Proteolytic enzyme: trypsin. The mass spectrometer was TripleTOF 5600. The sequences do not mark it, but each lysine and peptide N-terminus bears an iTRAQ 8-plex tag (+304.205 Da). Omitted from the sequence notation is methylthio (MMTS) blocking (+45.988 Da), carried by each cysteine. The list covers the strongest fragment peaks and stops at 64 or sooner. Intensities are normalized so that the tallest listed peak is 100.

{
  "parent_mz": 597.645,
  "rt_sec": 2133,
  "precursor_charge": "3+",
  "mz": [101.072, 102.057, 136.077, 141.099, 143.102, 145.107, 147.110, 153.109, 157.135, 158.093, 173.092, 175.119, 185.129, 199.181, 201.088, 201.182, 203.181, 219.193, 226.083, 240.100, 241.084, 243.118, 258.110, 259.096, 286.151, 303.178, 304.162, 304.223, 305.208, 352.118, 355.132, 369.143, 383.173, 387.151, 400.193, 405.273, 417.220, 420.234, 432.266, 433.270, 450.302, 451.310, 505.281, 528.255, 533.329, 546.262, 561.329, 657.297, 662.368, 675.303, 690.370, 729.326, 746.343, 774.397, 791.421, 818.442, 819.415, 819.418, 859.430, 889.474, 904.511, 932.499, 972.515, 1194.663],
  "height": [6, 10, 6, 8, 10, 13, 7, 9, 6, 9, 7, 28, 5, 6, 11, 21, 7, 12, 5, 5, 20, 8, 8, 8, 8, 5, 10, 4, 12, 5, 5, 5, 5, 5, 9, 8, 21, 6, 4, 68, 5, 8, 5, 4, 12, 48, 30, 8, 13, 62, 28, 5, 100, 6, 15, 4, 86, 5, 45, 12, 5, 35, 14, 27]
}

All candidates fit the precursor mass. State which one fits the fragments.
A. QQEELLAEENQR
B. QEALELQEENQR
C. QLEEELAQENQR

Answer: A

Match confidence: high
Labelled peaks:
  101.07 immonium Q
  102.06 immonium E
  157.14 internal LA-CO
  158.09 y1-NH3
  173.09 internal AE-CO
  175.12 y1
  185.13 internal LA
  201.09 internal AE
  240.10 internal QE-H2O
  258.11 internal QE
  286.15 y2-NH3
  303.18 y2
  369.14 internal QEE-H2O
  387.15 internal QEE
  400.19 y3-NH3
  405.27 a1
  417.22 y3
  433.27 b1
  528.26 y4-H2O
  533.33 a2
  546.26 y4
  561.33 b2
  657.30 y5-H2O
  675.30 y5
  690.37 b3
  746.34 y6
  791.42 a4
  819.42 b4
  859.43 y7
  932.50 b5
  972.52 y8